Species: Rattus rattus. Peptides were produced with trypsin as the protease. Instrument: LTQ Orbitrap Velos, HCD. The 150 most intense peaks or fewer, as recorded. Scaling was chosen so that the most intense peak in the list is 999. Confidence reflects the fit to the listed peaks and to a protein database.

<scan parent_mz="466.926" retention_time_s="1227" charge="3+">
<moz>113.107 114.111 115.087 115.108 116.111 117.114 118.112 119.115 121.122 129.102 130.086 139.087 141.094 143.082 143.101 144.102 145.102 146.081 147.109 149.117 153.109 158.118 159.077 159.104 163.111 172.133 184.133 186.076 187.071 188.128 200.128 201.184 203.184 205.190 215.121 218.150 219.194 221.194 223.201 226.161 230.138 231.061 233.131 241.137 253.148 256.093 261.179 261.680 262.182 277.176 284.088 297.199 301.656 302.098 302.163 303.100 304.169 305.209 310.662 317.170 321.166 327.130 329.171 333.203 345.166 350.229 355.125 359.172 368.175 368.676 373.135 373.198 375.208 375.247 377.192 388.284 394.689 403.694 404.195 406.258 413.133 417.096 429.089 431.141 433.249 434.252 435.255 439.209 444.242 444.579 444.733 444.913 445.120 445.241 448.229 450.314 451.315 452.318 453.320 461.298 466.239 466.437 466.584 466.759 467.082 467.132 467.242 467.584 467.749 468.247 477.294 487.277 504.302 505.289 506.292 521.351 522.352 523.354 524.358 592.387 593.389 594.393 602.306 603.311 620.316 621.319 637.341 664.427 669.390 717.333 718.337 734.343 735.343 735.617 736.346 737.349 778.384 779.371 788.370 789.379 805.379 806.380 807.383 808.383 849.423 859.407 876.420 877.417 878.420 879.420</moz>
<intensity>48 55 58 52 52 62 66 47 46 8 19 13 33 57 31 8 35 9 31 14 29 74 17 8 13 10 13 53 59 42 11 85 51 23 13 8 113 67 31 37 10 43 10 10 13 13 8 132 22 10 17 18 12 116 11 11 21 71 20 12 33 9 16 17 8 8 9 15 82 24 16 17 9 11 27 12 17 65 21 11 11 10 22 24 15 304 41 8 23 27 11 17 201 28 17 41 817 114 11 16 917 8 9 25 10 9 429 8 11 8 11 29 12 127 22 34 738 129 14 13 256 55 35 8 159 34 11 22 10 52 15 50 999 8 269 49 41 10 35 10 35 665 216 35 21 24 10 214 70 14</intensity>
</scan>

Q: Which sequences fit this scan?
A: {"[iTRAQ8plex]-EADDAAAK[iTRAQ8plex]": "high"}

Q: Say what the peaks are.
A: {"113.107": "reporter ion", "114.111": "reporter ion", "115.087": "int AA-CO", "115.108": "reporter ion", "116.111": "reporter ion", "117.114": "reporter ion", "118.112": "reporter ion", "119.115": "reporter ion", "121.122": "reporter ion", "143.082": "int AA", "159.077": "int AD-CO", "187.071": "int AD", "226.161": "y1(2+)", "231.061": "int DD", "261.680": "y2(2+)", "262.182": "y2(2+)+i", "297.199": "y3(2+)", "302.098": "int ADD", "303.100": "int ADD+i", "305.209": "intact tag", "373.135": "int ADDA", "406.258": "a1", "434.252": "b1", "435.255": "b1+i", "451.315": "y1", "452.318": "y1+i", "453.320": "y1+2i", "477.294": "a2", "487.277": "b2-H2O", "505.289": "b2", "506.292": "b2+i", "522.352": "y2", "523.354": "y2+i", "524.358": "y2+2i", "593.389": "y3", "594.393": "y3+i", "602.306": "b3-H2O", "603.311": "b3-H2O+i", "620.316": "b3", "621.319": "b3+i", "664.427": "y4", "717.333": "b4-H2O", "718.337": "b4-H2O+i", "735.343": "b4", "736.346": "b4+i", "737.349": "b4+2i", "778.384": "a5", "788.370": "b5-H2O", "789.379": "b5-H2O+i", "806.380": "b5", "807.383": "b5+i", "808.383": "b5+2i", "849.423": "a6", "859.407": "b6-H2O", "877.417": "b6", "878.420": "b6+i", "879.420": "b6+2i"}

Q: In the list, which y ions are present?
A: y1, y2, y3 and y4.

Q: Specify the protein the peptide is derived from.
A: Structural maintenance of chromosomes protein (Smc2, D4A5Q2, Rattus norvegicus), residues 923 to 930.

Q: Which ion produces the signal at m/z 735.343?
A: m/z 735.343 corresponds to b4, i.e. the first 4 residues (EADD), charge 1+.